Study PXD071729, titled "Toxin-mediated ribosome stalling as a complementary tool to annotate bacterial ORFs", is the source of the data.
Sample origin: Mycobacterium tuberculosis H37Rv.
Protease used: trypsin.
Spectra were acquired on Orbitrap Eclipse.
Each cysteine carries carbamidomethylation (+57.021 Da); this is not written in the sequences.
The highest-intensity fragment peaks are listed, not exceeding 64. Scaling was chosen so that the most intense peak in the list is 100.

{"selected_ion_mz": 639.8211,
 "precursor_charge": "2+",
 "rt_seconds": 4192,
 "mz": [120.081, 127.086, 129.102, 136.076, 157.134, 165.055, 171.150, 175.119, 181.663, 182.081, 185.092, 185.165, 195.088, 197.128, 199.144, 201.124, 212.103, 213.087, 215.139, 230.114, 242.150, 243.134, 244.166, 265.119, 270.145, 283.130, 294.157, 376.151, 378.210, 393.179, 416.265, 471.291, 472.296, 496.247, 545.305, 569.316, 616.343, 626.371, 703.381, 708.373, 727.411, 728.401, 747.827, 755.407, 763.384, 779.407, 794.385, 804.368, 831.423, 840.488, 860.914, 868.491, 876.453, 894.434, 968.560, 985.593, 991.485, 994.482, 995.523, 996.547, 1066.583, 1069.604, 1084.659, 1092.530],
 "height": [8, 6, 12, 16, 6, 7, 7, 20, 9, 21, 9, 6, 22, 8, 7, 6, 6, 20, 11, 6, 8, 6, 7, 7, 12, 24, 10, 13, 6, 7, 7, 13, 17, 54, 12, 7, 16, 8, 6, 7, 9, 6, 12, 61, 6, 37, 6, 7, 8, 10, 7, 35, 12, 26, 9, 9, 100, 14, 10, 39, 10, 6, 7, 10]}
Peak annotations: y8 = 991.485, y8++ = 496.247, y6 = 779.407, y7 = 894.434, y1 = 175.119, y5 = 616.343, Y immonium = 136.076, int(PDY) = 376.151, y4 = 545.305, b3-H2O = 270.145, y3 = 416.265
Top candidate: SSIPDYAEQLR, 99%
Molecular formula: C55H87N15O20 | Monoisotopic mass: 1277.6252 Da | Matched intensity: 34% | Backbone bonds with an ion: 7 of 10 | Organism: Mycobacterium tuberculosis | Residues whose order the peaks leave open: S1-I3, Q9-L10